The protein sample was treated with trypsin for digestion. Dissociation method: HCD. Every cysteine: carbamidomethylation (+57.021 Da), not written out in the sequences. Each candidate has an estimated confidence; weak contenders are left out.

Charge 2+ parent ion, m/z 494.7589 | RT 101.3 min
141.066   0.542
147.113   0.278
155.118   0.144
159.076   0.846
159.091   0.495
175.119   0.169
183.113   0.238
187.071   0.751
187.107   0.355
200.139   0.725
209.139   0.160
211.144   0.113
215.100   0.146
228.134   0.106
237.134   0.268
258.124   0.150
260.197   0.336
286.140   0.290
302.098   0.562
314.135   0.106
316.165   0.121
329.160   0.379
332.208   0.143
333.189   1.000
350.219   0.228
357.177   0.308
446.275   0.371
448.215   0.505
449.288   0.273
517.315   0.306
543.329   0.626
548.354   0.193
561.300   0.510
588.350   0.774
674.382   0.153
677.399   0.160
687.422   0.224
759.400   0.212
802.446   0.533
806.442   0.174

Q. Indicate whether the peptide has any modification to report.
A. The answer is no.

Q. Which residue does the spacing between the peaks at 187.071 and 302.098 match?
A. Delta = 115.027; match: aspartate (D) (residue mass 115.027).

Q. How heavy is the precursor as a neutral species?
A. From (m/z − 1.00728) × 2 we get 987.503 Da.

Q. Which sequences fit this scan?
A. GEDVAAWLK
Conf.: high, 99%

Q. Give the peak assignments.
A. 147.113 is y1; 260.197 is y2; 446.275 is y3; 517.315 is y4; 588.350 is y5; 687.422 is y6; 802.446 is y7; 187.071 is b2; 302.098 is b3; 159.076 is a2; 286.140 is DVA internal; 329.160 is AAW internal; 357.177 is DVAA internal; 159.091 is Imm-W

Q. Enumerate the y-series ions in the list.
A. y1, y2, y3, y4, y5, y6 and y7.

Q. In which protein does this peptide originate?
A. Transcriptional regulator (B9G79_04790, A0A1Z3N623, Bdellovibrio bacteriovorus), residues 374 to 382.

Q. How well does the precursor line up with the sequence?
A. From the calculated m/z, 494.7585, an error of +0.7 ppm follows.

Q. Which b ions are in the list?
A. b2 and b3.